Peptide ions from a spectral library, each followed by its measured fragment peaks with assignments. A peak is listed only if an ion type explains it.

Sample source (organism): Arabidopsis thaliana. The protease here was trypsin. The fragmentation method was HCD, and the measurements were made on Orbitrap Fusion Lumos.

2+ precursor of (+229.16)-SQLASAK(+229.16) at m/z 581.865
230.170 100 intact tag
289.207 6 a1
317.203 21 b1
376.277 36 y1
417.267 7 a2
430.287 12 y2-17
445.261 30 b2
447.314 17 y2
517.320 13 y3-17
530.349 12 a3
534.346 29 y3
558.346 22 b3
572.861 17 parent-18^2
573.355 11 parent-17^2
601.388 4 a4
605.383 33 y4
629.383 19 b4
688.422 4 a5
716.416 14 b5
718.467 16 y5
759.455 5 a6
787.451 11 b6
829.502 7 y6-17
846.525 11 y6
Est. probability: 0.99